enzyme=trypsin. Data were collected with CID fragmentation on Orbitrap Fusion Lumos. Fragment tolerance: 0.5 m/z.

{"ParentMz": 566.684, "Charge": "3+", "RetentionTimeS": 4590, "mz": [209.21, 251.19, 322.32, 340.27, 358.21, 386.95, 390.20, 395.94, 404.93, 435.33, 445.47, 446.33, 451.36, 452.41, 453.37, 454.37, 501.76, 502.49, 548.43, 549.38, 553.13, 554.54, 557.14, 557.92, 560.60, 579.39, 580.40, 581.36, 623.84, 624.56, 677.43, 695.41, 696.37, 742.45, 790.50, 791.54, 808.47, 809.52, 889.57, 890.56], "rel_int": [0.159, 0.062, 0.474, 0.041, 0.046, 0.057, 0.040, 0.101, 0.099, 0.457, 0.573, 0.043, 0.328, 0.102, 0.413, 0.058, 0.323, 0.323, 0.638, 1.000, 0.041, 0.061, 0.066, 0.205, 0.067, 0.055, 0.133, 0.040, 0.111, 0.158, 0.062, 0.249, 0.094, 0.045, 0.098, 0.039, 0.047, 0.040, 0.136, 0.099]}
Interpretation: (tmtpro)-ITASLVIDEK(tmtpro) at M+1 (prob. 0.90); (tmtpro)-M(ox)LILVDIEK(tmtpro) (prob. 0.05)
More than one peptide fits the precursor and some of the fragments.
Calculated monoisotopic mass: 1696.0268 Da
Peak labels for the leading candidate: 451.36 y1; 580.40 y2; 695.41 y3; 808.47 y4; 404.93 y4(2+); 554.54 y7(2+); 790.50 b5; 395.94 b5(2+); 889.57 b6; 445.47 b6(2+); 501.76 b7(2+); 623.84 b9(2+); 386.95 b5-H2O(2+); 452.41 y1 iso1; 581.36 y2 iso1; 696.37 y3 iso1; 890.56 b6 iso1